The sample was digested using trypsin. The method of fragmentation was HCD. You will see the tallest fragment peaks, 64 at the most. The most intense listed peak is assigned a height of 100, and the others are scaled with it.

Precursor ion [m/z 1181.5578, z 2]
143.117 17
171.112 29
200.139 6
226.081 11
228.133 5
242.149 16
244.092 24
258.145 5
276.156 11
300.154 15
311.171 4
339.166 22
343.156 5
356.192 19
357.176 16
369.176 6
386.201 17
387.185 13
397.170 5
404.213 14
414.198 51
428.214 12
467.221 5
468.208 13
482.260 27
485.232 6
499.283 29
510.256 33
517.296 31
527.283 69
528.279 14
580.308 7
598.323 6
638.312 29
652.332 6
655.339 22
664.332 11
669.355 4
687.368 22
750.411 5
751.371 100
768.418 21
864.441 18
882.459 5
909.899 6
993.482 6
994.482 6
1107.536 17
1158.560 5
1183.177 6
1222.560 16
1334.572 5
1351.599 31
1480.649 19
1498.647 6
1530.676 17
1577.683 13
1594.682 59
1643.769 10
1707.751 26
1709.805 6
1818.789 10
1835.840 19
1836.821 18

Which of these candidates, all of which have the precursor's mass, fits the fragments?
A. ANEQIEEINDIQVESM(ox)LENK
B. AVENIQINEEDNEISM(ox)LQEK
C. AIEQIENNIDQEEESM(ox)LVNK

Select B (AVENIQINEEDNEISM(ox)LQEK). Matched b and y ions stand at 0 for A, 22 for B and 1 for C.

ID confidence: 0.99
Peak assignments: 751.37: y6 | 527.28: b5 | 1594.68: y13 | 414.20: b4 | 510.26: b5-NH3 | 517.30: y4 | 1351.60: y11 | 499.28: y4-H2O | 638.31: b6-NH3 | 171.11: b2 | 1707.75: y14 | 244.09: internal EN | 655.34: b6 | 687.37: y6-CH4SO | 339.17: internal ENI-H2O | 768.42: b7 | 356.19: internal NIQ | 1480.65: y12 | 1835.84: y15 | 864.44: y7 | 143.12: a2 | 1107.54: y9 | 386.20: y3-H2O | 242.15: internal IQ | 357.18: internal ENI | 1222.56: y10 | 300.15: b3 | 404.21: y3 | 1577.68: y13-NH3 | 387.19: y3-NH3 | 276.16: y2 | 664.33: y5 | 226.08: internal EN-H2O | 1818.79: y15-NH3 | 1643.77: y14-CH4SO | 485.23: internal ENIQ | 200.14: internal NI-CO | 994.48: b9-NH3 | 909.90: y15-NH3 2+ | 993.48: y8 | 1498.65: b13 | 228.13: internal NI | 258.15: y2-H2O | 397.17: b4-NH3 | 1334.57: y11-NH3 | 1158.56: y10-CH4SO | 882.46: b8 | 750.41: b7-H2O